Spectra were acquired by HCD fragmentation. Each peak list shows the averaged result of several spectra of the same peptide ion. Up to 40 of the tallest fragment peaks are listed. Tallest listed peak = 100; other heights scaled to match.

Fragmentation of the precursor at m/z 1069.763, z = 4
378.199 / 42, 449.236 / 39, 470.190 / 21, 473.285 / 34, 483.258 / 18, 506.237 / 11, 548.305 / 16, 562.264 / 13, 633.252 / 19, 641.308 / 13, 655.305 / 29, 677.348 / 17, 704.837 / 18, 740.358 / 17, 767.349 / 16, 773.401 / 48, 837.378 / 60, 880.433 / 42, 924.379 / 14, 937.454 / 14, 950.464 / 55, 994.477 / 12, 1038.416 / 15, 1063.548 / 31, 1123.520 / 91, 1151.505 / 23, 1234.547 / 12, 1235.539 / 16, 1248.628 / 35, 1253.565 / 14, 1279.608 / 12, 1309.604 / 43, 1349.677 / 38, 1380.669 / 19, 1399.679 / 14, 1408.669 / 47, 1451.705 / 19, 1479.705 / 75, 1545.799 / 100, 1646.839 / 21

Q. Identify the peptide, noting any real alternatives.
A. {"ARYDNFIGGEWVAPADGEYYQNLTPVTGQLLC(+57.02)EVASSGK": "99%"}

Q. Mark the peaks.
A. 378.199 [y4] | 449.236 [y5] | 470.190 [PADGE internal] | 483.258 [PVTGQ internal] | 506.237 [b4] | 548.305 [y6] | 562.264 [b10^2+] | 633.252 [PADGEY internal] | 655.305 [b11^2+] | 677.348 [y7] | 704.837 [b12^2+] | 740.358 [b13^2+] | 767.349 [b6] | 773.401 [y15^2+] | 837.378 [y8] | 880.433 [b7] | 937.454 [b8] | 950.464 [y9] | 994.477 [b9] | 1063.548 [y10] | 1123.520 [b10] | 1248.628 [y12] | 1309.604 [b11] | 1349.677 [y13] | 1380.669 [a12] | 1408.669 [b12] | 1451.705 [a13] | 1479.705 [b13] | 1545.799 [y15] | 1646.839 [y16]

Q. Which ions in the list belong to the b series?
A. b4, b6, b7, b8, b9, b10, b11, b12 and b13.

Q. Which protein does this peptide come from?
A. Aldehyde dehydrogenase B (aldB, P37685), residues 23 to 61.